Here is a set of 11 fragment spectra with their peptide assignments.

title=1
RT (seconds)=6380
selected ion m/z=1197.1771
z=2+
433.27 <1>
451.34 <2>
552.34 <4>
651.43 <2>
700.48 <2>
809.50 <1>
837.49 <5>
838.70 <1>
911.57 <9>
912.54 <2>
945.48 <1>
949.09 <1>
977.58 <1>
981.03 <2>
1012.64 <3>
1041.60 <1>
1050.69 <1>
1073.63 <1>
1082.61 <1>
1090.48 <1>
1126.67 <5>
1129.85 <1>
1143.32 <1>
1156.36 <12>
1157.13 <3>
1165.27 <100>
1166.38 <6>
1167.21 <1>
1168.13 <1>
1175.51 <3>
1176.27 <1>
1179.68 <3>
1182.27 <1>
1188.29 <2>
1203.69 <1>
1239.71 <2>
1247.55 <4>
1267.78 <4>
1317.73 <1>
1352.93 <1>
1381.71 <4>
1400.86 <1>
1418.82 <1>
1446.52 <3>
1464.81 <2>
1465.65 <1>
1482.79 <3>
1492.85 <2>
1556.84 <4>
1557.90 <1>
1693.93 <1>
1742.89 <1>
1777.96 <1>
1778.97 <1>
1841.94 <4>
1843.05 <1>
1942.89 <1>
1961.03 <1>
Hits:
1. [+304.2071]-QGPLHGM[+15.9949]LINTPYVTK[+304.2071], probability 99%
Marked peaks: 451.34 is y1 | 552.34 is y2 | 651.43 is y3 | 911.57 is y5 | 1012.64 is y6 | 1126.67 is y7 | 1556.84 is y11 | 837.49 is b5 | 1267.78 is b9 | 1381.71 is b10 | 1742.89 is b13 | 1841.94 is b14 | 1464.81 is b11-H2O | 912.54 is y5 iso1 | 1465.65 is b11-H2O iso1 | 1557.90 is y11 iso1 | 1843.05 is b14 iso1

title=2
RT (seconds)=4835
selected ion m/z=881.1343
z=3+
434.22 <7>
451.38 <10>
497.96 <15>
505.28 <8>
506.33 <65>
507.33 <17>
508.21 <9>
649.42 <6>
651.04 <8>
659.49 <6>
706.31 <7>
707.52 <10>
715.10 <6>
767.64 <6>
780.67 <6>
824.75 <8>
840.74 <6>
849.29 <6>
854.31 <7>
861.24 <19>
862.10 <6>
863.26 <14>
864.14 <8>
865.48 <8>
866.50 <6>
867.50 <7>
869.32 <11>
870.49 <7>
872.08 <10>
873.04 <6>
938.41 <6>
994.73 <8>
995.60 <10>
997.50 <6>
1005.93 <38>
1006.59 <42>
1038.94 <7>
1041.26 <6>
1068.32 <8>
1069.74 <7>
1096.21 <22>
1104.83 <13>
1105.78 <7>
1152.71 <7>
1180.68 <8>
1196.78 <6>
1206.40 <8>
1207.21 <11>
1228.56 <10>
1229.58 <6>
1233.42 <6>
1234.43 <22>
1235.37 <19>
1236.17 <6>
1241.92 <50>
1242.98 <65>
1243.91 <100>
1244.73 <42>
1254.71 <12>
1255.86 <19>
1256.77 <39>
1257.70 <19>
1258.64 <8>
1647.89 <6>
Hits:
1. [+304.2071]-EQSGTIYLQHADEEREK[+304.2071], probability 90%
Marked peaks: 451.38 is y1 | 865.48 is y4 | 994.73 is y5 | 497.96 is y5²⁺ | 1180.68 is y7 | 659.49 is y8²⁺ | 861.24 is y11²⁺ | 1104.83 is y16²⁺ | 649.42 is b3 | 706.31 is b4 | 1196.78 is b8 | 1647.89 is b12 | 824.75 is b12²⁺ | 1096.21 is b16²⁺ | 866.50 is y4 iso1

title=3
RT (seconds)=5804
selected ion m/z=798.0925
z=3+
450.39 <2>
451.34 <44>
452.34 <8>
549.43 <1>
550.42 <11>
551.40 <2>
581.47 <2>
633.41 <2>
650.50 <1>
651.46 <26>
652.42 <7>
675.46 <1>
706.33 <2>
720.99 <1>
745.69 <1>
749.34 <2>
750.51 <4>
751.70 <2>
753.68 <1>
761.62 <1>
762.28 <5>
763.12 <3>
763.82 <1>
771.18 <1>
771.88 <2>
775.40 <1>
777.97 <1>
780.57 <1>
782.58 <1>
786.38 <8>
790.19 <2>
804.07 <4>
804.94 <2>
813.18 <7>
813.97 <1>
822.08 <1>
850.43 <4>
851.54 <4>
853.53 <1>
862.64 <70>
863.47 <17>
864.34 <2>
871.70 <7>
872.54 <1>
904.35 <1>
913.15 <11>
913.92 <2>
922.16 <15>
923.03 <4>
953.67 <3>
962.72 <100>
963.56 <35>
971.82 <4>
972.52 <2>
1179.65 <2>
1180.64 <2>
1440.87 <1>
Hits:
1. [+304.2071]-AASSQTPTMC[+57.0215]TTTVTVK[+304.2071], probability 99%
Marked peaks: 451.34 is y1 | 550.42 is y2 | 651.46 is y3 | 750.51 is y4 | 850.43 is b6 | 1179.65 is b9 | 871.70 is b14²⁺ | 922.16 is b15²⁺ | 862.64 is b14-H2O²⁺ | 913.15 is b15-H2O²⁺ | 962.72 is b16-H2O²⁺ | 452.34 is y1 iso1 | 551.40 is y2 iso1 | 652.42 is y3 iso1 | 751.70 is y4 iso1 | 1180.64 is b9 iso1

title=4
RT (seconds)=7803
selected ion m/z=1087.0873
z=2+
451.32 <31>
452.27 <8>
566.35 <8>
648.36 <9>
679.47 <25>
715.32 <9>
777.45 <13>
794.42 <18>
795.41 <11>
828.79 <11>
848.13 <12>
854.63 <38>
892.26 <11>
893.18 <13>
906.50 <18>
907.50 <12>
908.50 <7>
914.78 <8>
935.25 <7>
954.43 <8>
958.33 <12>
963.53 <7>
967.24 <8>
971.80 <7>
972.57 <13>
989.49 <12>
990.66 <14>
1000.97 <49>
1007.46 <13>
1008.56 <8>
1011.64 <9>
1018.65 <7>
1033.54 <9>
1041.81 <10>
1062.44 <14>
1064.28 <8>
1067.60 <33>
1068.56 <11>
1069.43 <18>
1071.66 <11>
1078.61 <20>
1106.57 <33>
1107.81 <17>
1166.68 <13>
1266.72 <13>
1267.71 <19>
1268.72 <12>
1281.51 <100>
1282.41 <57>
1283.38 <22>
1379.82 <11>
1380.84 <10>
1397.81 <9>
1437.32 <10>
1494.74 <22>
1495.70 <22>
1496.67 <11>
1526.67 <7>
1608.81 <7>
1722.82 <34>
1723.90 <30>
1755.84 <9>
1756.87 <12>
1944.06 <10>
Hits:
1. [+304.2071]-LTEEETVC[+57.0215]LDLDK[+304.2071], probability 99%
Marked peaks: 451.32 is y1 | 566.35 is y2 | 679.47 is y3 | 794.42 is y4 | 1067.60 is y6 | 1166.68 is y7 | 1267.71 is y8 | 1755.84 is y12 | 648.36 is b3 | 777.45 is b4 | 906.50 is b5 | 1007.46 is b6 | 1106.57 is b7 | 1266.72 is b8 | 1494.74 is b10 | 1722.82 is b12 | 989.49 is b6-H2O | 452.27 is y1 iso1 | 795.41 is y4 iso1 | 1008.56 is b6 iso1 | 1068.56 is y6 iso1 | 1268.72 is y8 iso1 | 1495.70 is b10 iso1 | 1723.90 is b12 iso1

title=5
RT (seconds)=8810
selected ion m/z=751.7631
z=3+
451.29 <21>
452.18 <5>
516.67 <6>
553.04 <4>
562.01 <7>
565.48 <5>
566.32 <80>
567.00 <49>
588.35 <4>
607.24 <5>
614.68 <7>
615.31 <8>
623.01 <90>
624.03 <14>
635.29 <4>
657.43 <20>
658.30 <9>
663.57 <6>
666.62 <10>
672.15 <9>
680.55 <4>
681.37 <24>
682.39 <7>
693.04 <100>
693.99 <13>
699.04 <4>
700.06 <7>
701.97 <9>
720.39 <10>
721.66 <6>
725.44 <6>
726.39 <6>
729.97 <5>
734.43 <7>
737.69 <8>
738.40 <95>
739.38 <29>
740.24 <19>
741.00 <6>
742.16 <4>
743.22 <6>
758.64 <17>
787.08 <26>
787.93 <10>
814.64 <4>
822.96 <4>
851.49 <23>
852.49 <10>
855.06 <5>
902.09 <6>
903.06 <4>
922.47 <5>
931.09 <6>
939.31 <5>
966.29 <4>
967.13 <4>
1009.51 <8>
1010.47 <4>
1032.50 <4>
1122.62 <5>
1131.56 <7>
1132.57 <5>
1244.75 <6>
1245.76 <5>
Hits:
1. [+304.2071]-GLLC[+57.0215]LGNVISALGDDK[+304.2071], probability 99%
Marked peaks: 451.29 is y1 | 566.32 is y2 | 681.37 is y3 | 738.40 is y4 | 851.49 is y5 | 922.47 is y6 | 1009.51 is y7 | 1122.62 is y8 | 562.01 is y8²⁺ | 588.35 is b3 | 1032.50 is b7 | 1131.56 is b8 | 1244.75 is b9 | 623.01 is b9²⁺ | 666.62 is b10²⁺ | 701.97 is b11²⁺ | 758.64 is b12²⁺ | 787.08 is b13²⁺ | 902.09 is b15²⁺ | 657.43 is b10-H2O²⁺ | 693.04 is b11-H2O²⁺ | 720.39 is y4-H2O or a4 | 452.18 is y1 iso1 | 682.39 is y3 iso1 | 739.38 is y4 iso1 | 852.49 is y5 iso1 | 1010.47 is y7 iso1 | 1132.57 is b8 iso1 | 1245.76 is b9 iso1

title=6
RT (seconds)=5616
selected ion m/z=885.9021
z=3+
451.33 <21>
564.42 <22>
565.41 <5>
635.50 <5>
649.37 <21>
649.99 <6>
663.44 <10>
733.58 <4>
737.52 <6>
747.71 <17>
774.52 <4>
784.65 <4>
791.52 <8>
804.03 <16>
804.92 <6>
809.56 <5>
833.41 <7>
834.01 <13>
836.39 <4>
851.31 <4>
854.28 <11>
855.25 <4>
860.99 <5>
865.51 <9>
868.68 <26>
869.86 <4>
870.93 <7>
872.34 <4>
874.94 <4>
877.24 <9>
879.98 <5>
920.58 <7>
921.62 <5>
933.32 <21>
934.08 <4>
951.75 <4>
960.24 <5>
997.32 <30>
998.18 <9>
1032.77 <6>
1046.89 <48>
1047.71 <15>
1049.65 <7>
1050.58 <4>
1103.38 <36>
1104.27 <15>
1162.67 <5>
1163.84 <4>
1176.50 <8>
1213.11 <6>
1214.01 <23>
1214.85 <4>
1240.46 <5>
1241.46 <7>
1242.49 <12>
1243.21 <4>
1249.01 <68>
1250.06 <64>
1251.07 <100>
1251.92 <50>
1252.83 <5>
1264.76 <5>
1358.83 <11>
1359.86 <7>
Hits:
1. [+304.2071]-K[+304.2071]QK[+304.2071]PVLEEQVIK[+304.2071], probability 99%
Marked peaks: 451.33 is y1 | 564.42 is y2 | 663.44 is y3 | 791.52 is y4 | 920.58 is y5 | 1049.65 is y6 | 1162.67 is y7 | 1358.83 is y9 | 960.24 is y11²⁺ | 737.52 is b1 | 865.51 is b2 | 649.37 is b3²⁺ | 747.71 is b5²⁺ | 804.03 is b6²⁺ | 868.68 is b7²⁺ | 933.32 is b8²⁺ | 997.32 is b9²⁺ | 1046.89 is b10²⁺ | 1103.38 is b11²⁺ | 774.52 is y4-NH3 | 565.41 is y2 iso1 | 921.62 is y5 iso1 | 1050.58 is y6 iso1 | 1163.84 is y7 iso1 | 1359.86 is y9 iso1

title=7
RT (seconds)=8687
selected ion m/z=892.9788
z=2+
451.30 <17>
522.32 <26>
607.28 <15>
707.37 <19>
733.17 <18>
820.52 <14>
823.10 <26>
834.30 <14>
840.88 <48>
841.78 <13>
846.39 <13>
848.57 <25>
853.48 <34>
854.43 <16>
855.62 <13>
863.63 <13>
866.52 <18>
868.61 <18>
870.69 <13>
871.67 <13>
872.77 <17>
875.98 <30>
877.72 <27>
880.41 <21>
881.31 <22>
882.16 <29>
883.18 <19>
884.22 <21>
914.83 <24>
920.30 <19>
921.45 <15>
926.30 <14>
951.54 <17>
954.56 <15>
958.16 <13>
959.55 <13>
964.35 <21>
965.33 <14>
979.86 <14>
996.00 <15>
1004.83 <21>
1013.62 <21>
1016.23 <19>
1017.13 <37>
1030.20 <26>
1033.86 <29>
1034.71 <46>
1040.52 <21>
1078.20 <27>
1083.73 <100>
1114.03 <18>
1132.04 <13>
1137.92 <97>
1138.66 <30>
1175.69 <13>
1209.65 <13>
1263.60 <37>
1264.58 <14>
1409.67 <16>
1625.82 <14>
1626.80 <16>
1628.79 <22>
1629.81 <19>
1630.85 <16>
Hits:
1. [+304.2071]-AAEMLSQLDLFSR, probability 90%
Marked peaks: 522.32 is y4 | 1209.65 is y10 | 1409.67 is y12 | 707.37 is b4 | 820.52 is b5 | 1263.60 is b9 | 884.22 is prec-H2O²⁺ | 1264.58 is b9 iso1

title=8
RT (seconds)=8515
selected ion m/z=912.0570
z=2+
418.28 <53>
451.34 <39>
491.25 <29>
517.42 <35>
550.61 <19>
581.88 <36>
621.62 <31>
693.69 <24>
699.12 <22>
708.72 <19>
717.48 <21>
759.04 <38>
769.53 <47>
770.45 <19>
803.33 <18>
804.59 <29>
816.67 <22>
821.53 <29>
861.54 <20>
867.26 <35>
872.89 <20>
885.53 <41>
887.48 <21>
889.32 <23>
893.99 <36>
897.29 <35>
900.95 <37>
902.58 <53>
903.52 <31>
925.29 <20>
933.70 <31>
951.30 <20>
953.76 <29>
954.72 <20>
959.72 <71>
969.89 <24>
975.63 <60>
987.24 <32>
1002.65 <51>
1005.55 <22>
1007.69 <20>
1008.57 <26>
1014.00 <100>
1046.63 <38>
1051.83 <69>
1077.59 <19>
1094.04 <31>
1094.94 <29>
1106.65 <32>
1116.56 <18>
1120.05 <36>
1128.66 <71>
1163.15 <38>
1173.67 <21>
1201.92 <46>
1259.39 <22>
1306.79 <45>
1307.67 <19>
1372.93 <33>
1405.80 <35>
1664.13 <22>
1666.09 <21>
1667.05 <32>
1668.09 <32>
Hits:
1. [+304.2071]-LVSIVADQLEK[+304.2071], probability 99%
Marked peaks: 451.34 is y1 | 821.53 is y4 | 1007.69 is y6 | 1106.65 is y7 | 1306.79 is y9 | 1405.80 is y10 | 418.28 is b1 | 517.42 is b2 | 717.48 is b4 | 816.67 is b5 | 887.48 is b6 | 1002.65 is b7 | 1372.93 is b10 | 804.59 is y4-NH3 | 902.58 is prec-H2O²⁺ | 1307.67 is y9 iso1

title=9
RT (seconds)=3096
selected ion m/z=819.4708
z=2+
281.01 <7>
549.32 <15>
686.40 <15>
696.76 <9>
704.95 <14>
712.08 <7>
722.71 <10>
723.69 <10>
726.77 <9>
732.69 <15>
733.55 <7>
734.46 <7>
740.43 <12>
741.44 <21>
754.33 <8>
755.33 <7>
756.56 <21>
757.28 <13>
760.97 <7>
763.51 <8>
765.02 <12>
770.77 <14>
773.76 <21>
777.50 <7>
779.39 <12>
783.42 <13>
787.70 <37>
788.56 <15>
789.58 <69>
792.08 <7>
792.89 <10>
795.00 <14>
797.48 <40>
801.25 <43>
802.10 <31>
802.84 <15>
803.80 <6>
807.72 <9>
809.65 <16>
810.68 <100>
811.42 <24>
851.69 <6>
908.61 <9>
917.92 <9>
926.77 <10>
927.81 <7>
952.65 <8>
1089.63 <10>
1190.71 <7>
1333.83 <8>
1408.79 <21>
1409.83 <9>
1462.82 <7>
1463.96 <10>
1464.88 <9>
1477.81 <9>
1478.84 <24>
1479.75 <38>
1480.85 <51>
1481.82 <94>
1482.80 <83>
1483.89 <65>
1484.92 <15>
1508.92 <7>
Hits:
1. [+304.2071]-NK[+304.2071]THTLC[+57.0215]R, probability 90%
Marked peaks: 549.32 is y4 | 686.40 is y5 | 787.70 is y6 | 851.69 is b2 | 952.65 is b3 | 1089.63 is b4 | 1190.71 is b5 | 1463.96 is b7 | 732.69 is b7²⁺ | 810.68 is prec-H2O²⁺ | 788.56 is y6 iso1 | 1464.88 is b7 iso1

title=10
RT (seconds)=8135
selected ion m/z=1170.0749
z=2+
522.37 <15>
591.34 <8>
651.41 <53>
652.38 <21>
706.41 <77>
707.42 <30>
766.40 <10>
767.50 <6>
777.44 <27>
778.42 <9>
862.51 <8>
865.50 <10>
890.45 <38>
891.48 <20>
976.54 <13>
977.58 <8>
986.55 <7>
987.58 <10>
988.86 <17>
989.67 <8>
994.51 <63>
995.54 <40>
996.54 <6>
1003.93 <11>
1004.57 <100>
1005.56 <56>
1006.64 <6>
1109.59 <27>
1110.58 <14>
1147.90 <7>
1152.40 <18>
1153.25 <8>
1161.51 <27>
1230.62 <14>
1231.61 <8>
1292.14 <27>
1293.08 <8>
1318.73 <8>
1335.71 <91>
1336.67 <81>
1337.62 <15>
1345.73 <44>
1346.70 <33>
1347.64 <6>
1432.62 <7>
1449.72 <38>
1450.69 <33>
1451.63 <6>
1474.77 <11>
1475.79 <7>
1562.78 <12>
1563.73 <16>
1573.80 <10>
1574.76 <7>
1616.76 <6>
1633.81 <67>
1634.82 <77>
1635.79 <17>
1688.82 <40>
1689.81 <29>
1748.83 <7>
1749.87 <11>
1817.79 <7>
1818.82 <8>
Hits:
1. [+304.2071]-GTQDALNPEDEVDEFLSR, probability 99%
Marked peaks: 522.37 is y4 | 651.41 is y5 | 766.40 is y6 | 865.50 is y7 | 994.51 is y8 | 1109.59 is y9 | 1335.71 is y11 | 1449.72 is y12 | 1562.78 is y13 | 1633.81 is y14 | 1748.83 is y15 | 591.34 is b3 | 706.41 is b4 | 777.44 is b5 | 890.45 is b6 | 1004.57 is b7 | 1230.62 is b9 | 1345.73 is b10 | 1474.77 is b11 | 1573.80 is b12 | 1688.82 is b13 | 1817.79 is b14 | 1432.62 is y12-NH3 | 1616.76 is y14-NH3 | 986.55 is b7-H2O | 987.58 is b7-NH3 | 862.51 is a6 | 976.54 is a7 or y8-H2O | 652.38 is y5 iso1 | 707.42 is b4 iso1 | 767.50 is y6 iso1 | 778.42 is b5 iso1 | 891.48 is b6 iso1 | 995.54 is y8 iso1 | 1005.56 is b7 iso1 | 1110.58 is y9 iso1 | 1231.61 is b9 iso1 | 1336.67 is y11 iso1 | 1346.70 is b10 iso1 | 1450.69 is y12 iso1 | 1475.79 is b11 iso1 | 1574.76 is b12 iso1 | 1634.82 is y14 iso1 | 1689.81 is b13 iso1 | 1818.82 is b14 iso1

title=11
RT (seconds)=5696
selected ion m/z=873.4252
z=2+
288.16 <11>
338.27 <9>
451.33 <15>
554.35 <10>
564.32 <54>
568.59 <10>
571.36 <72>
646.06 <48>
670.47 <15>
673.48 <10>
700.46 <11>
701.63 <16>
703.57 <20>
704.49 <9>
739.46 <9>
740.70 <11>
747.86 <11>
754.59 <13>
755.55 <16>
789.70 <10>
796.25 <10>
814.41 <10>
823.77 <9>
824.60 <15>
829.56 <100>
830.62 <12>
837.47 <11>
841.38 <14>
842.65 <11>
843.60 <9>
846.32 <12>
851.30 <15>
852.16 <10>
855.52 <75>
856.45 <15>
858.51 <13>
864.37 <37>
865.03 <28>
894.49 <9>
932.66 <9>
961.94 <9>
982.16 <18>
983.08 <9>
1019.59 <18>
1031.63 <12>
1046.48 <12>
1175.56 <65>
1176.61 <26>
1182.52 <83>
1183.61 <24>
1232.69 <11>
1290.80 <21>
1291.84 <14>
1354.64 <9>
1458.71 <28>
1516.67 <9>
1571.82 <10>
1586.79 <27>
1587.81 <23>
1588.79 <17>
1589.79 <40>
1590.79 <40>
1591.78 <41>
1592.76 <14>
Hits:
1. [+304.2071]-SGDYSTMEGPELR, probability 99%
Marked peaks: 288.16 is y2 | 571.36 is y5 | 700.46 is y6 | 1019.59 is y9 | 1182.52 is y10 | 1354.64 is y12 | 564.32 is b3 | 814.41 is b5 | 1046.48 is b7 | 1175.56 is b8 | 1232.69 is b9 | 1458.71 is b11 | 1571.82 is b12 | 554.35 is y5-NH3 | 864.37 is prec-H2O²⁺ | 1176.61 is b8 iso1 | 1183.61 is y10 iso1

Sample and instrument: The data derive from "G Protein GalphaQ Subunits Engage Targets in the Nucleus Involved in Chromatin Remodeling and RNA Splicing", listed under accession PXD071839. Source organism: Homo sapiens. Proximity labeling screen to identify signaling partners of the G protein alpha subunit Galphaq in HEK293A cells using TurboID fused to wild-type or constitutively active (Q209L) Galphaq, with a plasma membrane-targeted TurboID-CaaX as a non-specific control, each in triplicate. Biotinylated proteins were captured by streptavidin and quantified by TMT10plex multiplexed LC-MS/MS. Biotin labeling (500 µM, 1 h), streptavidin pulldown, on-bead trypsin digestion, TMT10plex labeling, high-pH reversed-phase fractionation into 8 fractions; nano-LC C18 on Orbitrap Fusion with multinotch SPS-MS3; Proteome Discoverer 2.4. Recorded for this sample: strain: HEK293A; material: cells; extract: streptavidin pulldown of biotinylated proteins; multiplexed conditions: Galphaq(Q209L)-TurboID, Galphaq(wild type)-TurboID, TurboID-CaaX control. The proteins were cleaved with trypsin. Tandem mass spectra were obtained on Orbitrap Fusion by means of CID fragmentation. Expect fragment mass errors of up to 0.5 m/z.